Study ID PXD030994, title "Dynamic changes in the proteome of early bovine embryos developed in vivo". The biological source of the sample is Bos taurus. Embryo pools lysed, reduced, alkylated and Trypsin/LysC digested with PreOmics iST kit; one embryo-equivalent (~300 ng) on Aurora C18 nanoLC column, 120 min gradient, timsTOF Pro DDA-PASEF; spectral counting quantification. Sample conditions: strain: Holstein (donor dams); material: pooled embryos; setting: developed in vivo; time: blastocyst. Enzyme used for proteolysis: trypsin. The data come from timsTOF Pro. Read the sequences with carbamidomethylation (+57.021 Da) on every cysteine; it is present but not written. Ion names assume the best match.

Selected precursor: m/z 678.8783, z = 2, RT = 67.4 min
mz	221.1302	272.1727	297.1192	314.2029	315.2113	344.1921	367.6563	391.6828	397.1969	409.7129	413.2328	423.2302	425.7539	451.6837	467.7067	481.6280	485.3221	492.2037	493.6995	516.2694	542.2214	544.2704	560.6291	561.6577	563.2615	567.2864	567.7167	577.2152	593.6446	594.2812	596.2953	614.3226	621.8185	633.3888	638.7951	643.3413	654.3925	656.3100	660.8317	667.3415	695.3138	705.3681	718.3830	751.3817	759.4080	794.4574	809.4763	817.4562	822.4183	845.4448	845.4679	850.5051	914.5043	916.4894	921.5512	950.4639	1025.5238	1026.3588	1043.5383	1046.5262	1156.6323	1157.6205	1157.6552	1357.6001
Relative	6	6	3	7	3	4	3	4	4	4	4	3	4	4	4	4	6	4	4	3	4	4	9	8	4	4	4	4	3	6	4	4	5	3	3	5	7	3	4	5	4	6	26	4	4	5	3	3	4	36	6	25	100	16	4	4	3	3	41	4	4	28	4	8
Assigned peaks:
m/z 272.1727: y(2)+
m/z 718.3830: y(6)+
m/z 817.4562: y(7)+
m/z 914.5043: y(8)+
m/z 1043.5383: y(9)+
m/z 1156.6323: y(10)+
m/z 314.2029: b(3)+
m/z 614.3226: y(5)-NH3+
m/z 850.5051: y(8)-CH4SO+
m/z 1025.5238: y(9)-H2O+
m/z 643.3413: int(PVSM[+15.9949]IV)
Likeliest peptide: SLIEPVSM[+15.9949]IVPR
Confidence: confident
Runners-up: none close
Mods: oxidation on M8; Formula: C60H105N15O18S; Calculated monoisotopic mass: 1355.7483 Da; Precursor mass error: -4.6 ppm; Bonds covered: 6 of 11; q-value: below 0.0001; From protein: Coronin-2A (CORO2A, Q32LP9); Position in protein: 348-359; Species: Bos taurus